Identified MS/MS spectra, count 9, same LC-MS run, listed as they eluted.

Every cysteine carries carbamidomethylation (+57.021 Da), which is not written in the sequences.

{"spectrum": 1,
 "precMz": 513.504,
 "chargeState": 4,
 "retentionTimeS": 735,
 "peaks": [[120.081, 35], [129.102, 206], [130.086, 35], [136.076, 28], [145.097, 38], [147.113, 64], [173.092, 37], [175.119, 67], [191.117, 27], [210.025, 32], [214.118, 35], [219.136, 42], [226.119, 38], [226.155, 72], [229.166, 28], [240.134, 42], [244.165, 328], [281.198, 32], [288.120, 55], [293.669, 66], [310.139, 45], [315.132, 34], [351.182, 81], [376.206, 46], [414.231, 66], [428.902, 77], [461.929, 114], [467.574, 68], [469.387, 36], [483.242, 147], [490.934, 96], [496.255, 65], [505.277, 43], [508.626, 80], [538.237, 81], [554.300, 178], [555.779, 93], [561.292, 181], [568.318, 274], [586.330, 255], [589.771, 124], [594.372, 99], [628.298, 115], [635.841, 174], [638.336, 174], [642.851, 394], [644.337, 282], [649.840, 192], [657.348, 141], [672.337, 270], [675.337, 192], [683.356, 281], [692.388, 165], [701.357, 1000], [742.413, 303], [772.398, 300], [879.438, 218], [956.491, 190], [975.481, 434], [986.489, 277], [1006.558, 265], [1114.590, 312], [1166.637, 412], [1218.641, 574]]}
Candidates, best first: {"TADASSSAAAPDAPRPGFHPK": "high"}
Calculated mass: 2049.9868 Da | Intensity explained: 24% | Protein match: tRNA pseudouridine(55) synthase (CHLRE_16g690250v5, A0A2K3CU80) | Taxon: Chlamydomonas reinhardtii | Observed mass: 2049.987 Da
Ions assigned:
- 120.081: imm. F
- 129.102: y1-H2O
- 130.086: y1-NH3
- 145.097: a2
- 147.113: y1
- 173.092: b2
- 191.117: y3(2+)
- 214.118: int. AAA
- 226.155: y2-H2O
- 240.134: int. AAP
- 244.165: y2
- 288.120: b3
- 561.292: y10(2+)
- 975.481: y20(2+)
- 1006.558: y9
- 1218.641: y11

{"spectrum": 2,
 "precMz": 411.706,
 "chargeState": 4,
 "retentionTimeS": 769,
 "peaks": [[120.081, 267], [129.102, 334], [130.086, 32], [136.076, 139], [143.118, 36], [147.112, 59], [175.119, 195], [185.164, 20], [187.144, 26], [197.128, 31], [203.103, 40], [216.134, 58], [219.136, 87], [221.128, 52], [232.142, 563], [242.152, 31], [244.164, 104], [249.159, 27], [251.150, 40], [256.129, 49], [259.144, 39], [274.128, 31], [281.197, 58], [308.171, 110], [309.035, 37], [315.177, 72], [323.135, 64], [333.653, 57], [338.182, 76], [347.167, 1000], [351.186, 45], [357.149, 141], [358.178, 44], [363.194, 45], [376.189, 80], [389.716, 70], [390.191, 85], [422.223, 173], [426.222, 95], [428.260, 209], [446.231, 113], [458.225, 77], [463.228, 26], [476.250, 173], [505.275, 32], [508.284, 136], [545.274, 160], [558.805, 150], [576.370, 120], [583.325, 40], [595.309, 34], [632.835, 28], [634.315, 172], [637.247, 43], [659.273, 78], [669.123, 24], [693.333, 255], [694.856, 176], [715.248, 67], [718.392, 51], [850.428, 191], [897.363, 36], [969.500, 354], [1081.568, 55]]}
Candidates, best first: {"SKFKEETFSNVDGR": "high"}
Calculated mass: 1642.7951 Da | Intensity explained: 33% | Protein match: Uncharacterized protein (CHLRE_01g004450v5, A0A2K3E4Y0) | Taxon: Chlamydomonas reinhardtii | Observed mass: 1642.795 Da
Ions assigned:
- 120.081: imm. F
- 175.119: y1
- 216.134: b2
- 232.142: y2
- 347.167: y3
- 446.231: y4
- 850.428: b7

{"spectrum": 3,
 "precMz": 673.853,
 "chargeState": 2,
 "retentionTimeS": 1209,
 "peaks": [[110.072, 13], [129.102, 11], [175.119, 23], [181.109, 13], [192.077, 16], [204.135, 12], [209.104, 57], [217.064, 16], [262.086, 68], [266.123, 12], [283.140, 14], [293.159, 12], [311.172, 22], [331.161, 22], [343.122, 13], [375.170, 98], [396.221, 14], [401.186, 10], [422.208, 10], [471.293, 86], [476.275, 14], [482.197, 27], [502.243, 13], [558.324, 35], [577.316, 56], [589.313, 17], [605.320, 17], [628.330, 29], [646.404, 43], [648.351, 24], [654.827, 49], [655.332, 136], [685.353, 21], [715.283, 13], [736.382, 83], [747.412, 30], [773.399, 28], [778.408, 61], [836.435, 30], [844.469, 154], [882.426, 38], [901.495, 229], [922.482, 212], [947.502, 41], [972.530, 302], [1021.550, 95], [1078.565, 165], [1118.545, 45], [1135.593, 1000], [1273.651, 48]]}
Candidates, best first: {"M[Oxidation]NLAGPGLTETVK": "very high"}
Calculated mass: 1345.6912 Da | Intensity explained: 28% | Observed mass: 1345.691 Da
Ions assigned:
- 129.102: y1-H2O
- 262.086: b2
- 283.140: int. AGPG
- 311.172: b3-CH4SO
- 375.170: b3
- 476.275: y4
- 577.316: y5
- 747.412: y7
- 844.469: y8
- 901.495: y9
- 972.530: y10

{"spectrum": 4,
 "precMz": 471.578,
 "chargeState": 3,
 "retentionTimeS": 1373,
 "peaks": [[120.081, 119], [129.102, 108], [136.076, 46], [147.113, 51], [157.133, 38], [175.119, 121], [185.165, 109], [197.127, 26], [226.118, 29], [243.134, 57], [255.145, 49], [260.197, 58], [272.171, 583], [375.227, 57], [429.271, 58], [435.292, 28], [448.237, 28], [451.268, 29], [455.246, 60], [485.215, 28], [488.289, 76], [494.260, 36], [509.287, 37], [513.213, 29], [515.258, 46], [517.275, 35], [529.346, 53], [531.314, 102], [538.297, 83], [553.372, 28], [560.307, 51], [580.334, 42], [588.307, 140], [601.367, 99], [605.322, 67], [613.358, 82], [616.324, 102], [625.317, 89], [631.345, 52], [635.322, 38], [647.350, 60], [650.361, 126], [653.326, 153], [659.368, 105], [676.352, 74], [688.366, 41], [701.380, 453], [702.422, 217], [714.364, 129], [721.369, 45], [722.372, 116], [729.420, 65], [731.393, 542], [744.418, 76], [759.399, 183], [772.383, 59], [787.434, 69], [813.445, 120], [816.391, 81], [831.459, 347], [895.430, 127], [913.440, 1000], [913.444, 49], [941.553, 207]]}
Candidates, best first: {"IDM[Oxidation]IHSSILDPR": "high"}
Calculated mass: 1411.7130 Da | Intensity explained: 13% | Observed mass: 1411.712 Da
Ions assigned:
- 175.119: y1
- 255.145: y2-NH3
- 272.171: y2
- 787.434: y7
- 895.430: b8-H2O
- 913.444: b8

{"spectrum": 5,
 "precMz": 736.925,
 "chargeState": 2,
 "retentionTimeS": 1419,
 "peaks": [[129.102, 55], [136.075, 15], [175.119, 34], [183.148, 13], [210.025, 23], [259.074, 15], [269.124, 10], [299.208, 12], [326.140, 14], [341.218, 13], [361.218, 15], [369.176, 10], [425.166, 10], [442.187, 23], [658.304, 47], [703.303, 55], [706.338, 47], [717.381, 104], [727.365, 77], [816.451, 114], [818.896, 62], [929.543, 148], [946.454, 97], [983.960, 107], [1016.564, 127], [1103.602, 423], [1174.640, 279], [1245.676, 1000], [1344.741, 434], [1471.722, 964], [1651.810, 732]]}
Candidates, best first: {"KVAASSLVLQDVSR": "very high"}
Calculated mass: 1471.8358 Da | Intensity explained: 53% | Protein match: Mitochondrial NADH:ubiquinone oxidoreductase 19 kDa subunit (CHLRE_09g416150v5, Q6QAY3) | Taxon: Chlamydomonas reinhardtii | Observed mass: 1471.835 Da
Ions assigned:
- 175.119: y1
- 299.208: b3
- 341.218: int. VLQ
- 361.218: y3
- 717.381: y6
- 816.451: y7
- 929.543: y8
- 1016.564: y9
- 1103.602: y10
- 1174.640: y11
- 1245.676: y12
- 1344.741: y13

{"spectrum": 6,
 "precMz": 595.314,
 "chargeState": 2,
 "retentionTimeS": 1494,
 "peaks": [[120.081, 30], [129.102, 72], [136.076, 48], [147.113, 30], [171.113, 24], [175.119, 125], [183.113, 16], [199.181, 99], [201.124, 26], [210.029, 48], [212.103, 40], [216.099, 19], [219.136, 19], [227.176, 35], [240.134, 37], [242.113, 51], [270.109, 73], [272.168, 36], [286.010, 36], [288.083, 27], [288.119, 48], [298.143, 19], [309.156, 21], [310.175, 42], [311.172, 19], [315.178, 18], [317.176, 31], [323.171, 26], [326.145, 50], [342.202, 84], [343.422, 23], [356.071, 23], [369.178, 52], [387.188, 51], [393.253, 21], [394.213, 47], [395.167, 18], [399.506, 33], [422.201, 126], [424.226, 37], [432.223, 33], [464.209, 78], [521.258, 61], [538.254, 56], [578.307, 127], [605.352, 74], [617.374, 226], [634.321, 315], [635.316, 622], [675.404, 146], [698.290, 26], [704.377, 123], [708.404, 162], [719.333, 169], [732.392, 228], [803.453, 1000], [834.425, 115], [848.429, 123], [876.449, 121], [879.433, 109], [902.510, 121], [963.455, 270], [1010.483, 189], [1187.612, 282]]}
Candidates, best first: {"LLDVNPNNYK": "very high"}
Calculated mass: 1188.6139 Da | Intensity explained: 24% | Protein match: Uncharacterized protein (CHLRE_06g278225v5, A0A2K3DP68) | Taxon: Chlamydomonas reinhardtii | Observed mass: 1188.613 Da
Ions assigned:
- 129.102: y1-H2O
- 136.076: imm. Y
- 147.113: y1
- 199.181: a2
- 227.176: b2
- 310.175: y2
- 311.172: int. VNP
- 326.145: int. NPN
- 342.202: b3
- 424.226: y3
- 635.316: y5
- 848.429: y7
- 963.455: y8

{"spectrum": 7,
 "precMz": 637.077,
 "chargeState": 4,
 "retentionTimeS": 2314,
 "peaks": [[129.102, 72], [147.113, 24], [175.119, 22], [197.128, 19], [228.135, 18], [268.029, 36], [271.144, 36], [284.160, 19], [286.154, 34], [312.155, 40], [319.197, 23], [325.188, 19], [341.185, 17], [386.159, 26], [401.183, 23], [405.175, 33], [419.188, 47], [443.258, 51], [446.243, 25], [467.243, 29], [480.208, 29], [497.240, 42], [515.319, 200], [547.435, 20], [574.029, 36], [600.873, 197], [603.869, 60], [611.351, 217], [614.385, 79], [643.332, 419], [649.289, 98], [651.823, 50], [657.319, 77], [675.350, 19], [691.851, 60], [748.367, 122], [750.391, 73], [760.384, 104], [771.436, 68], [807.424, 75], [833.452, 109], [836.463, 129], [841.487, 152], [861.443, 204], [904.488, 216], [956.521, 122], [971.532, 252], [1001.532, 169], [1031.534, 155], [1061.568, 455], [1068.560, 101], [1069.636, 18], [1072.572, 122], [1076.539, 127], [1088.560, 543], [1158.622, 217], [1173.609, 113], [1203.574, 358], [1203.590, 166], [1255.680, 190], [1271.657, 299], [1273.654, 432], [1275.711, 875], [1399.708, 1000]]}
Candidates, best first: {"LSADQAAYINVPVDGPYKPAHYR": "high"}
Calculated mass: 2544.2761 Da | Intensity explained: 29% | Protein match: Adenosylhomocysteinase (CHLRE_03g204250v5, A8IXE0) | Taxon: Chlamydomonas reinhardtii | Observed mass: 2544.279 Da
Ions assigned:
- 175.119: y1
- 312.155: int. PVD
- 467.243: y12(3+)
- 497.240: b5-H2O
- 643.332: y5
- 651.823: y11(2+)
- 657.319: b7
- 691.851: y12-NH3(2+)
- 771.436: y6
- 1031.534: y8
- 1088.560: y9
- 1203.590: y10
- 1399.708: y12

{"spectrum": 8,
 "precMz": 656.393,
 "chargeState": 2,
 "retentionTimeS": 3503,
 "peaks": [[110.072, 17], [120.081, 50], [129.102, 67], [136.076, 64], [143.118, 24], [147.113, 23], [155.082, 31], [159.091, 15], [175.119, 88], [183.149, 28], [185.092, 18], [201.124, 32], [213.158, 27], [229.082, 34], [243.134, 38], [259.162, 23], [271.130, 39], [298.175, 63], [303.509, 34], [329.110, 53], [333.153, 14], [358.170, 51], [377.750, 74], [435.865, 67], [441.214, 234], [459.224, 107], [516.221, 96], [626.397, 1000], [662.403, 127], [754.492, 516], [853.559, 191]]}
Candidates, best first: {"[Gln->pyro-Glu]-QFVTVKPLQIR": "very high"}
Calculated mass: 1310.7711 Da | Intensity explained: 71% | Observed mass: 1310.771 Da
Ions assigned:
- 120.081: imm. F
- 175.119: y1
- 201.124: int. VT
- 377.750: y6(2+)
- 441.214: b4-H2O
- 459.224: b4
- 626.397: y5
- 754.492: y6
- 853.559: y7

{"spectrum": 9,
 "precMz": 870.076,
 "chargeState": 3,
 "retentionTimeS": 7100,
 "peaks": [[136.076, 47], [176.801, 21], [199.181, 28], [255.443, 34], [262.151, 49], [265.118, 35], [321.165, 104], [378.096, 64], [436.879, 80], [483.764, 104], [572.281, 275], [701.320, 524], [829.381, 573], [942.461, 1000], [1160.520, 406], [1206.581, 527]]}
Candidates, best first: {"LLDM[Oxidation]DPGSVTDLETYLQEYFSR": "high"}
Calculated mass: 2607.2051 Da | Intensity explained: 91% | Protein match: NmrA-like domain-containing protein (CHLRE_02g142146v5, A8JDK2) | Taxon: Chlamydomonas reinhardtii | Observed mass: 2607.206 Da
Ions assigned:
- 136.076: imm. Y
- 199.181: a2
- 262.151: y2
- 265.118: int. TY
- 378.096: int. DM[Oxidation]D
- 572.281: y4
- 701.320: b6
- 829.381: y6
- 942.461: y7
- 1160.520: b11
- 1206.581: y9

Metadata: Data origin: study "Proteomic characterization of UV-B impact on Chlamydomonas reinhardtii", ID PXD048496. Sampled organism(s): Chlamydomonas reinhardtii. Experimental condition: material: cells, membrane-enriched pellet; treatment: UV-B; time: 16 h; medium: High Salt Medium. The sample was digested using trypsin. The mass spectrometer was Q Exactive HF.